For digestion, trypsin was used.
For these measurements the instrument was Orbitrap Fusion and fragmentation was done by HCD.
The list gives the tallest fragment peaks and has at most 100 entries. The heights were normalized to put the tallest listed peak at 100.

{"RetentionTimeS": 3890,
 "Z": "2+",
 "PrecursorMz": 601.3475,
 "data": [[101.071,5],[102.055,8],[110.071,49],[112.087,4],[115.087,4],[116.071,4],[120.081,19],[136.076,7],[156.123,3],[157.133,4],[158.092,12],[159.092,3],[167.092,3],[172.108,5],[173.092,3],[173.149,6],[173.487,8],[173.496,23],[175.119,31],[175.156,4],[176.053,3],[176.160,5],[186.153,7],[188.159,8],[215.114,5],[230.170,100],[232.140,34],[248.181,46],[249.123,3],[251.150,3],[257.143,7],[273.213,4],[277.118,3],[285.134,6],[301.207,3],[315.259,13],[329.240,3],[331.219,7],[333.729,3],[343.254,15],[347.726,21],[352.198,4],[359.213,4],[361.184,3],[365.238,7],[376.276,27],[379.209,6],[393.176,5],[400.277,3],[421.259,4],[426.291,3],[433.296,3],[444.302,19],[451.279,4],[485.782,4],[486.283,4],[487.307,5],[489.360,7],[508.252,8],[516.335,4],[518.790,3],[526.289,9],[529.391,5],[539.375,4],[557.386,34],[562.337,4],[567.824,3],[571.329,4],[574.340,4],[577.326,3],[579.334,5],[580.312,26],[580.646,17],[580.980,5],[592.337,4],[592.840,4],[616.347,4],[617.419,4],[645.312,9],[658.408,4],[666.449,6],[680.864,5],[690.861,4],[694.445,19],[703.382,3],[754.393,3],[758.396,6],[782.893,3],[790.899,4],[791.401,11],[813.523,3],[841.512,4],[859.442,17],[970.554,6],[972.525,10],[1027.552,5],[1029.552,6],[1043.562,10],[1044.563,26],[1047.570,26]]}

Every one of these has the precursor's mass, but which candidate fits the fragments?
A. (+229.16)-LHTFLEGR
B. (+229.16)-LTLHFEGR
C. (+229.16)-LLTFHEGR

The answer is B. The b and y ion matches total 9 for A, 16 for B and 11 for C.

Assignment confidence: secure
Explained peaks: 102.055 imm(E), 110.071 imm(H), 112.087 imm(R-NH3), 120.081 imm(F), 158.092 y1-NH3, 175.119 y1, 215.114 y2-NH3, 230.170 intact tag, 232.140 y2, 315.259 a1, 343.254 b1, 347.726 b4++, 352.198 TLH internal, 361.184 y3, 421.259 b5++, 426.291 b2-H2O, 444.302 b2, 485.782 b6++, 486.283 b6++ M+1, 508.252 y4, 529.391 a3, 539.375 b3-H2O, 557.386 b3, 592.337 precursor-H2O++, 592.840 precursor-NH3++, 645.312 y5, 666.449 a4, 694.445 b4, 758.396 y6, 813.523 a5, 841.512 b5, 859.442 y7, 970.554 b6